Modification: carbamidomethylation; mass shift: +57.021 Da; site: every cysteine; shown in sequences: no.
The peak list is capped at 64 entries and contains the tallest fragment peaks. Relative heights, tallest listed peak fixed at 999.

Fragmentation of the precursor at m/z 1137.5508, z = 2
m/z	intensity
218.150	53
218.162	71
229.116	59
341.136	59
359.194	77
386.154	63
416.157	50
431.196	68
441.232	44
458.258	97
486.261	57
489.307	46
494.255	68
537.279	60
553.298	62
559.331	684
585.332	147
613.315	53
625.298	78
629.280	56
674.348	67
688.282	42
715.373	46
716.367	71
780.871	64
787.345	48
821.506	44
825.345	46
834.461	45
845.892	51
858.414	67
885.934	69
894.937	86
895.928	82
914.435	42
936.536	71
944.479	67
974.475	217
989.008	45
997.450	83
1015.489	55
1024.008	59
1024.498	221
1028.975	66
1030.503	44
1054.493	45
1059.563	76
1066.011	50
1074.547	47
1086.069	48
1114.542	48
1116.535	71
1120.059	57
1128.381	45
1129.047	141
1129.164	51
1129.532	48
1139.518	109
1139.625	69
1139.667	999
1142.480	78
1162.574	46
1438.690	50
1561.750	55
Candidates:
1. VETGVVEGDEVSVHYDPMIAK, probability 99%
Modifications: none
Molecular formula: C99H156N24O35S
Mass error: -0.7 ppm
Matched intensity: 33%
Cleavages seen: 10 of 20
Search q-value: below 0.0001
Order not fixed by the main ion series: V1-E2, T3-G4, G8-V11, S12-V13, H14-Y15, P17-I19, A20-K21
Peak identities: 218.150 y2+ | 229.116 b2+ | 416.157 HYD internal | 486.261 b5+ | 559.331 y5+ | 585.332 b6+ | 674.348 y6+ | 780.871 y14++ | 885.934 y16-H2O++ | 894.937 y16++ | 944.479 y17++ | 974.475 y8+ | 997.450 b10-H2O+ | 1028.975 b19++ | 1114.542 b11+ | 1129.047 precursor-NH3++

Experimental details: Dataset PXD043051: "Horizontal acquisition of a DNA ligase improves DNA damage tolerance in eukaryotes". Sample from Adineta vaga. Sample conditions: material: whole animal soluble protein extract. Proteins were subjected to digestion with trypsin. The mass spectrometer used for acquisition was timsTOF Pro.